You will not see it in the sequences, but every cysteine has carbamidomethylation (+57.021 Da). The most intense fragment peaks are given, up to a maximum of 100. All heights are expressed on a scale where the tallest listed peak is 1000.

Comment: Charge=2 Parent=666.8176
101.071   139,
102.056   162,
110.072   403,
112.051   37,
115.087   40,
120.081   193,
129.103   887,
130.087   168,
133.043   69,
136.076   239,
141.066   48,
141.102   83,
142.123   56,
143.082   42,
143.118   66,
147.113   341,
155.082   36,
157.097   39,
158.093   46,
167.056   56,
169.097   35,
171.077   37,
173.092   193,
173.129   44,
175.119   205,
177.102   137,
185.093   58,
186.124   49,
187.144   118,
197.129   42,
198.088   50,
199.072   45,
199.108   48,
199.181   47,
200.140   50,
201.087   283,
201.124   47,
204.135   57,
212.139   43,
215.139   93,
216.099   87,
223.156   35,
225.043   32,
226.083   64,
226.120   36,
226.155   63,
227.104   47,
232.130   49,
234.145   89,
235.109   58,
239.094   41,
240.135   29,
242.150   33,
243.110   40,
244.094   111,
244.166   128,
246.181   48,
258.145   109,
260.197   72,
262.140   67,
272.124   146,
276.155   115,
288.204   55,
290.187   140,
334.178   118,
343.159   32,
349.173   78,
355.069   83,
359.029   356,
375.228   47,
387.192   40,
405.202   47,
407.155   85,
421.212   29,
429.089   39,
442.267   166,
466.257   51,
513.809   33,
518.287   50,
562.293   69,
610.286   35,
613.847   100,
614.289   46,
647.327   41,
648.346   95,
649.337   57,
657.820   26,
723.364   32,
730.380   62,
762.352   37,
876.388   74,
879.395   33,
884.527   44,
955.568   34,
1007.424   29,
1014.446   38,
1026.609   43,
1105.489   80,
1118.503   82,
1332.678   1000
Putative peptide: LTNQNDELEEK [90%]
Mods: none
Precursor mass error: +0.1 ppm
Explained intensity: 27%
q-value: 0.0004
Protein: TATA element modulatory factor (Tmf1, B9EKI3)
Residues: 1022-1032
Residues whose order the peaks leave open: N3-Q4
Fragment assignments: 101.071 (imm(Q)); 102.056 (imm(E)); 129.103 (y1-H2O); 130.087 (y1-NH3); 147.113 (y1); 187.144 (a2); 197.129 (b2-H2O); 215.139 (b2); 258.145 (y2-H2O); 276.155 (y2); 387.192 (y3-H2O); 405.202 (y3); 518.287 (y4); 610.286 (y10 2+); 647.327 (y5); 657.820 (precursor-H2O 2+); 762.352 (y6); 876.388 (y7); 1118.503 (y9)

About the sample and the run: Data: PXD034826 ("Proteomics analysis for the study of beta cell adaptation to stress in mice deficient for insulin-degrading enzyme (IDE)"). The biological source of the sample is Mus musculus. Experimental condition: strain: NOD; material: pancreatic islets. Protein cleavage by trypsin. Spectra from timsTOF. Multiply charged fragments may be listed at their singly charged m/z, since the data were charge-deconvoluted.